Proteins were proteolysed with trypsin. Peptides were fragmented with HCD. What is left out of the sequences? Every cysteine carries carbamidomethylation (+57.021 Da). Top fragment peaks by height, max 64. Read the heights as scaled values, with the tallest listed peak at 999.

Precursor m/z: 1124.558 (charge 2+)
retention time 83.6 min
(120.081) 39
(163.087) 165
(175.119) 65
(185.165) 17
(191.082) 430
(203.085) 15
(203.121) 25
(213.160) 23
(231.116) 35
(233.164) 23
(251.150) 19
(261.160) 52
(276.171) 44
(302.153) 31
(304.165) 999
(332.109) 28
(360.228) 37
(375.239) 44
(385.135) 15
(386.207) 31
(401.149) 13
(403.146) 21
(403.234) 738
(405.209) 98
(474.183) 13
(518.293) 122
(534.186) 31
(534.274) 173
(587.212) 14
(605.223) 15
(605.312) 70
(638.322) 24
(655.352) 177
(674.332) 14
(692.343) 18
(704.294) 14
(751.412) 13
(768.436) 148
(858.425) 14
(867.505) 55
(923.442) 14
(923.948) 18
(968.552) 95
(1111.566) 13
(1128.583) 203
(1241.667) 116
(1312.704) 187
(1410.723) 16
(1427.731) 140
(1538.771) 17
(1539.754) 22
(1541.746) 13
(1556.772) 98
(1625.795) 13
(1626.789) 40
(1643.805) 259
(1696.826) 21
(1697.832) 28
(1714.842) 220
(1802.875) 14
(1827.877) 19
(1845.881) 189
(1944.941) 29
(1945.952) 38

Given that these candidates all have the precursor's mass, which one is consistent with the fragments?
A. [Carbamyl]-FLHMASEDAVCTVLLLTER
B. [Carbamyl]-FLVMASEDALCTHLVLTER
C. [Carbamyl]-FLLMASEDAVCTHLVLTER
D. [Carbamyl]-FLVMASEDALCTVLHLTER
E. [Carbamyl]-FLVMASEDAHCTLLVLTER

D, namely [Carbamyl]-FLVMASEDALCTVLHLTER. Match counts for b and y ions: 6 for A, 21 for B, 9 for C, 23 for D and 18 for E.

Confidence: 0.99
Marked peaks: 120.081 [imm. F], 163.087 [a1], 175.119 [y1], 185.165 [LV-CO internal], 191.082 [b1], 203.085 [MA internal], 203.121 [VM-CO internal], 213.160 [LV internal], 231.116 [VM internal], 251.150 [LH internal], 276.171 [a2], 302.153 [VMA internal], 304.165 [b2], 332.109 [SED internal], 375.239 [a3], 403.146 [ASED internal], 403.234 [b3], 405.209 [y3], 518.293 [y4], 534.274 [b4], 605.312 [b5], 638.322 [y5-NH3], 655.352 [y5], 674.332 [b6-H2O], 692.343 [b6], 751.412 [y6-NH3], 768.436 [y6], 867.505 [y7], 923.442 [y16++], 923.948 [y16++ iso1], 968.552 [y8], 1111.566 [y9-NH3], 1128.583 [y9], 1241.667 [y10], 1312.704 [y11], 1427.731 [y12], 1538.771 [y13-H2O], 1539.754 [y13-NH3], 1556.772 [y13], 1625.795 [y14-H2O], 1626.789 [y14-NH3], 1643.805 [y14], 1696.826 [y15-H2O], 1697.832 [y15-H2O iso1], 1714.842 [y15], 1827.877 [y16-H2O], 1845.881 [y16], 1944.941 [b17], 1945.952 [b17 iso1]